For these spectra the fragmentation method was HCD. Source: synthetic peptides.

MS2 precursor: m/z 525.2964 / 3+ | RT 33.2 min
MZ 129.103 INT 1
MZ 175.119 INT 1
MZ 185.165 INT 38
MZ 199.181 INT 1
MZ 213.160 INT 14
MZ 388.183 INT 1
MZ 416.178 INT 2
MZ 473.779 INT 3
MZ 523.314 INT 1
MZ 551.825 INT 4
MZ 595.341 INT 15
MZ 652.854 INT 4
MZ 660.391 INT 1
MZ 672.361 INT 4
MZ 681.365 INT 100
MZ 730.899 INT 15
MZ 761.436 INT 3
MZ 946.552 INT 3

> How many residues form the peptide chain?
Length: 15 residues.

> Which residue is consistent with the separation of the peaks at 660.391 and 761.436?
Taking the difference yields 101.045, in agreement with threonine (T), residue mass 101.048.

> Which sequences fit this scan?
{"LVGDSGVGKTC(cam)LLVR": 0.99}

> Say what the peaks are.
| m/z | ion |
|---|---|
| 175.119 | y1 |
| 185.165 | a2 |
| 213.160 | b2 |
| 473.779 | y8 2+ |
| 523.314 | y9 2+ |
| 551.825 | y10 2+ |
| 595.341 | y11 2+ |
| 652.854 | y12 2+ |
| 660.391 | y5 |
| 672.361 | y13-H2O 2+ |
| 681.365 | y13 2+ |
| 730.899 | y14 2+ |
| 761.436 | y6 |
| 946.552 | y8 |

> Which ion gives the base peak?
Peak at m/z 681.365, assigned y13 2+: the last 13 residues (GDSGVGKTCLLVR), charge 2+.